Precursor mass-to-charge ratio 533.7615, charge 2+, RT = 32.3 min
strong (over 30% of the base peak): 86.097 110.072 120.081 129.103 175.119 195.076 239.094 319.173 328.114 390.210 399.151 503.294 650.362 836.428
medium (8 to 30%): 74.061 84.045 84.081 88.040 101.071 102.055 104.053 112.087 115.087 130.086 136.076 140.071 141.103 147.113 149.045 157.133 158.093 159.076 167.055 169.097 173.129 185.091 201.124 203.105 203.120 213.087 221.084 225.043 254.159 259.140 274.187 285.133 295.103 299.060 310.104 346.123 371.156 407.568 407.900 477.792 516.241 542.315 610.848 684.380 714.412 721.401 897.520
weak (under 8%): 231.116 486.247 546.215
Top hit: ETDAFLAGSR (99%)
PTMs: none
Error: -0.6 ppm
Share of listed intensity explained: 53%
Protein: Uncharacterized protein (FRAAL6401, Q0RC06)
Location: 62-71
Protein's organism: Frankia alni
Measured neutral mass: 1065.508 Da
Stretches of unproven order: E1-T2, G8-S9
Fragment assignments: 175.119 y1, 319.173 y3, 390.210 y4, 503.294 y5, 650.362 y6, 721.401 y7, 836.428 y8, 346.123 b3, 158.093 y1-NH3, 213.087 b2-H2O, 328.114 b3-H2O, 399.151 b4-H2O, 546.215 b5-H2O, 102.055 a1, 203.105 a2, 74.061 Imm-T, 84.045 Imm-E-H2O, 86.097 Imm-L/I, 88.040 Imm-D, 112.087 Imm-R-NH3, 120.081 Imm-F

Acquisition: Source organism: Frankia alni ACN14a. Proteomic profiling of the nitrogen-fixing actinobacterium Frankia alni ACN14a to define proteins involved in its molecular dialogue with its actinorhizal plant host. Sample details: strain: ACN14a. Protease for the digest: trypsin. Data acquired on Q Exactive.